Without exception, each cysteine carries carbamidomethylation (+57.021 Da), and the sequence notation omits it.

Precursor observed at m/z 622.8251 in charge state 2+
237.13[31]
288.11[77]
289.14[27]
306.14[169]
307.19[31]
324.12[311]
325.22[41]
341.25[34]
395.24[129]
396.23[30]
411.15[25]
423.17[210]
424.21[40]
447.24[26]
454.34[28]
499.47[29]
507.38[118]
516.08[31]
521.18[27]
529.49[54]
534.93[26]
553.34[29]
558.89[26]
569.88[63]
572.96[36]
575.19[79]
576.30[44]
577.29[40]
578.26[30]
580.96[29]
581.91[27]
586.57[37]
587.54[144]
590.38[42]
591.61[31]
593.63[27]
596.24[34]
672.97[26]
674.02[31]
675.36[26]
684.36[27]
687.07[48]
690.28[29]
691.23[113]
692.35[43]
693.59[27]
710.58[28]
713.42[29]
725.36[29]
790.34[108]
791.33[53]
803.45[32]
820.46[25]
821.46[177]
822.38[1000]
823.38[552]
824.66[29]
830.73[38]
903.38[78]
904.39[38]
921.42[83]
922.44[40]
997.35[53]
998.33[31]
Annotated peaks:
| m/z | ion |
|---|---|
| 521.18 | y4 |
| 725.36 | y6 +GF |
| 822.38 | y7 +P |
| 921.42 | y8 +V |
| 324.12 | b3 +GEH |
| 423.17 | b4 +V |
| 997.35 | b9 |
| 306.14 | b3-18 |
| 395.24 | a4 |
| 424.21 | b4+i |
| 823.38 | y7+i |
| 922.44 | y8+i |
| 998.33 | b9+i |
Likeliest peptide: GEHVPGFCLPK(+4.03)
Confidence in the match: 99%
Next best: none
Theoretical neutral mass: 1243.6321 Da
Cleavages seen: 5 of 10
From protein: Stalled ribosome sensor GCN1 (GCN1, Q92616)
Protein's organism: Homo sapiens
Order taken from the database: G1-H3, G6-F7, C8-L9, P10-K11

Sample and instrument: The sample originates from Homo sapiens. Sample conditions: strain: RPE-1; material: cell lysate; extract: GFP nanotrap immunoprecipitation; silac channels: GFP (light), GFP-SNX3 (medium), GFP-SNX12 (heavy). Proteins were cut into peptides with trypsin. Recorded with CID fragmentation (instrument: LTQ Orbitrap Velos). Fragment m/z values are accurate only to about 0.5.